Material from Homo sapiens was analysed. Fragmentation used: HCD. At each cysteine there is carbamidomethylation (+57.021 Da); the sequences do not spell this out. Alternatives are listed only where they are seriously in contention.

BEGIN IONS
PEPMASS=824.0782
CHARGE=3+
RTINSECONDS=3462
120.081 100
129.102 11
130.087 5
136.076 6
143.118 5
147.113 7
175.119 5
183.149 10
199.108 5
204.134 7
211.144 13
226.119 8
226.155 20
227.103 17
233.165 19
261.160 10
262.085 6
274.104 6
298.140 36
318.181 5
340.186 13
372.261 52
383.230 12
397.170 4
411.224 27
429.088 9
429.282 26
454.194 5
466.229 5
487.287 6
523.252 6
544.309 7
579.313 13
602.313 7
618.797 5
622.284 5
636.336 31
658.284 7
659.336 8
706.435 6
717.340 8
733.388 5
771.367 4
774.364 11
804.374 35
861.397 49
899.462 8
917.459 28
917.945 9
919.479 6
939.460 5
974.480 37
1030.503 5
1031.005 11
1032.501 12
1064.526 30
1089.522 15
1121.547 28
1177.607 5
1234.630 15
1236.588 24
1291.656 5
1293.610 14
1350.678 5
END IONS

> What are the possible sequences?
#1 IPEAPAGPPSDFGLFLSDDDPKKG - 98%

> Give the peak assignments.
y2+ 204.134, y4+ 429.282, y5+ 544.309, y6+ 659.336, y7+ 774.364, y8+ 861.397, y9+ 974.480, y10+ 1121.547, y11+ 1234.630, y12+ 1291.656, y17++ 917.945, y20++ 1030.503, b2+ 211.144, b3+ 340.186, b4+ 411.224, b6+ 579.313, b7+ 636.336, b8+ 733.388, b11+ 1032.501, b13+ 1236.588, b10-H2O+ 899.462, a2+ 183.149, a4+ 383.230, int PE-CO 199.108, int PAG 226.119, int PK 226.155, int PE 227.103, int LF-CO 233.165, int LF 261.160, int PEA 298.140, int FGL 318.181, int PPSD 397.170, int PEAPA 466.229, int PEAPAG 523.252, imm. F 120.081, y20++ 13C 1031.005

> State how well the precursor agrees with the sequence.
By calculation the m/z is 824.0761, which means an error of +2.6 ppm.